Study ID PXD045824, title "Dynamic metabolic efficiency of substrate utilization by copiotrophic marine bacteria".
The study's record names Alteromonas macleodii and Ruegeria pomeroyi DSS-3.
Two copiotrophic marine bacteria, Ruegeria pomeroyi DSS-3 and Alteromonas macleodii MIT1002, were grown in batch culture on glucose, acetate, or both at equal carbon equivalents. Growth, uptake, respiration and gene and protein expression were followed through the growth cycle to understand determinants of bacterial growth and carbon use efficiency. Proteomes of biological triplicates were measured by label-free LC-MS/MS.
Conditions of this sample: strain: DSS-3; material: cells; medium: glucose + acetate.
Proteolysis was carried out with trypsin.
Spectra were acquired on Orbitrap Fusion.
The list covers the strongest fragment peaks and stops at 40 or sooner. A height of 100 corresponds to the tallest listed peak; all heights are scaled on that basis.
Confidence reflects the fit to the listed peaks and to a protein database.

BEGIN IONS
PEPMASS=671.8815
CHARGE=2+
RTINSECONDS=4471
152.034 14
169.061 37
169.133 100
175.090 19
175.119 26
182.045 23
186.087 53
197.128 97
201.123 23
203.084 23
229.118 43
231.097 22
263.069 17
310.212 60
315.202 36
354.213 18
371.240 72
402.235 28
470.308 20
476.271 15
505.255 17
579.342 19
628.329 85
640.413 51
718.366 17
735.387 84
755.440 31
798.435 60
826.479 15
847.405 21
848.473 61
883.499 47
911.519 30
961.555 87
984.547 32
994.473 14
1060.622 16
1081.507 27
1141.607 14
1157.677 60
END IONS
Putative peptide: GQPVLLGTTSIEK
Estimated probability: 99%
PTMs: none
Calculated mass: 1341.7504 Da
Error: -1.4 ppm
Bond coverage: 6 of 12
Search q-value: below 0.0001
Precursor neutral mass: 1341.748 Da
Residues whose order the peaks leave open: G1-Q2, G7-T9, S10-K13
Labelled peaks: 476.271 = y4 | 735.387 = y7 | 848.473 = y8 | 961.555 = y9 | 1060.622 = y10 | 1157.677 = y11 | 579.342 = y11++ | 186.087 = b2 | 718.366 = y7-NH3 | 169.061 = b2-NH3 | 310.212 = int PVL
Apparently also in the isolation window: MATELGLPESPAK (2+, m/z 672.35): 203.084 = b2 | 315.202 = y3 | 402.235 = y4 | 628.329 = y6 | 798.435 = y8 | 911.519 = y9 | 1141.607 = y11